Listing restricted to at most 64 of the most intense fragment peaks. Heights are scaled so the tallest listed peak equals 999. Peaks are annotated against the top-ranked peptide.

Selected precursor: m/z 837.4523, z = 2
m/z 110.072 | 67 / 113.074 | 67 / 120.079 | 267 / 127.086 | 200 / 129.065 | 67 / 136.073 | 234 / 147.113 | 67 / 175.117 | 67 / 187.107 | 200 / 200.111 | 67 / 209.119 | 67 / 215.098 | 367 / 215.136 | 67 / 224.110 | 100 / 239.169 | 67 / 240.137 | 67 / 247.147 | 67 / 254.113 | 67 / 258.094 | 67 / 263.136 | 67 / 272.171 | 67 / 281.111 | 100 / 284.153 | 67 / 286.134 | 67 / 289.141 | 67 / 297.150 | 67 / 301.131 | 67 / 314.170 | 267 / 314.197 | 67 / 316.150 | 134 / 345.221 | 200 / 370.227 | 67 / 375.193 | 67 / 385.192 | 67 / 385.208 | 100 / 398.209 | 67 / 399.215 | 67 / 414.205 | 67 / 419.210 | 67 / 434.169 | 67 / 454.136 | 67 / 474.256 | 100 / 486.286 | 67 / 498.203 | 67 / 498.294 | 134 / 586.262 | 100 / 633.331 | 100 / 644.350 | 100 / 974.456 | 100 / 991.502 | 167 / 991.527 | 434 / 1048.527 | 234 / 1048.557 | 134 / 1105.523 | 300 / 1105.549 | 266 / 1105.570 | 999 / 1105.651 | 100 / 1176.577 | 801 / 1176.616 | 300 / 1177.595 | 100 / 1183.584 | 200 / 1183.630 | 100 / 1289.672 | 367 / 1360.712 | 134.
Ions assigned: 175.117 (y1 +R), 345.221 (y3 +LG), 991.527 (y9), 1048.557 (y10 +G), 1105.570 (y11 +G), 1176.616 (y12 +A), 1289.672 (y13 +L), 1360.712 (y14 +A), 314.170 (b3 +DVV), 385.208 (b4 +A), 498.294 (b5 +L), 187.107 (a2), 136.073 (imm Y)
Matches:
1. DVVALAGGPSYAVELGR (very high)
Elemental formula: C74H120N20O24 | Mass error: +6.9 ppm | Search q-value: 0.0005 | From protein: Peroxidase (A0A803PEE8) | Location: 186-202 | Precursor neutral mass: 1672.890 Da

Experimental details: The sample originates from Cannabis sativa. The study asks how cadmium and zinc stress affect bast fibre formation in young hemp hypocotyls, and whether silicon protects against them. Plants were grown as control, silicon alone, cadmium, cadmium plus silicon, zinc, and zinc plus silicon, with 4 biological replicates each. Hypocotyl cell wall proteins were extracted in fractions and analysed by proteomics alongside microscopy. Conditions of this sample: material: hypocotyl; treatment: cadmium + silicon. Proteolysis: trypsin. Acquired on TripleTOF 6600 with CID.